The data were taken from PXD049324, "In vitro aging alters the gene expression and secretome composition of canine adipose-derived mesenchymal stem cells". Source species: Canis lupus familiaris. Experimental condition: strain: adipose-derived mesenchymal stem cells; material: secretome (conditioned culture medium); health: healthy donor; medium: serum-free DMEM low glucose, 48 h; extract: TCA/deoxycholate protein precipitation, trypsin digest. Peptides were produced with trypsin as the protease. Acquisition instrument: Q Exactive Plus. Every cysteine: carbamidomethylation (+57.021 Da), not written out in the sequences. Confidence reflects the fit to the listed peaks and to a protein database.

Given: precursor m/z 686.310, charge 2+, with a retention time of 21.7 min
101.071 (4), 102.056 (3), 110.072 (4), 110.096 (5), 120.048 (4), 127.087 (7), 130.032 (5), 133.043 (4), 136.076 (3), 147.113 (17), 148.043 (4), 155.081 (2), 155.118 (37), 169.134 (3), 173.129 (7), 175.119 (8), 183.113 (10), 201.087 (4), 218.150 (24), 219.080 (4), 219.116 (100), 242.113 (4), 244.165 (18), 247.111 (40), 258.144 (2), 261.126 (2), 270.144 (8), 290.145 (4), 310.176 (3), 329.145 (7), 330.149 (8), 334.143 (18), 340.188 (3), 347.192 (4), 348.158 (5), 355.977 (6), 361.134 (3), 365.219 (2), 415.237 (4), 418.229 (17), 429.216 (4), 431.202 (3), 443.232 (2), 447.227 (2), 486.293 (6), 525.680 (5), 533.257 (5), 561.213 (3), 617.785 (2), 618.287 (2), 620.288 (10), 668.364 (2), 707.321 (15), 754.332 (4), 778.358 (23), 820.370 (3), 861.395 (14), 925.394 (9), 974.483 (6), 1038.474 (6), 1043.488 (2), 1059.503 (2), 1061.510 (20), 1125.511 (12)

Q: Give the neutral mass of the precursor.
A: The m/z less the proton mass (1.00728), all multiplied by 2, is 1370.605 Da.

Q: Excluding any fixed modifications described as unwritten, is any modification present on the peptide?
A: Yes, the following: oxidation on M1 and oxidation on M5.

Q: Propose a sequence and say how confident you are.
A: M[Oxidation]VSLM[Oxidation]ASSDAEAK
Confidence: 0.99

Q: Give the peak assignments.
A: {"imm E": 102.056, "a1": 120.048, "y1": 147.113, "b2-CH4SO": 183.113, "int(AE)": 201.087, "y2": 218.150, "int(M[Oxidation]A)": 219.080, "a2": 219.116, "b2": 247.111, "int(LM[Oxidation])": 261.126, "b3-CH4SO": 270.144, "int(SLM[Oxidation]-H2O)": 330.149, "b3": 334.143, "y3": 347.192, "int(SLM[Oxidation])": 348.158, "int(ASSD)": 361.134, "y4": 418.229, "b4-H2O": 429.216, "b4": 447.227, "y5": 533.257, "y6": 620.288, "y7": 707.321, "y8": 778.358, "y9-CH4SO": 861.395, "y9": 925.394, "y10-CH4SO": 974.483, "y10": 1038.474, "y11-CH4SO": 1061.510, "y11": 1125.511}

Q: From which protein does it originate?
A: Legumain (LGMN, A0A8C0T170), residues 352 to 364.

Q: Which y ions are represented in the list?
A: y1, y2, y3, y4, y5, y6, y7, y8, y9, y10 and y11.

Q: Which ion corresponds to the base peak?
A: What appears at m/z 219.116 is a2, namely the first 2 residues (MV), charge 1+, minus CO.

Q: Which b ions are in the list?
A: b2, b3 and b4.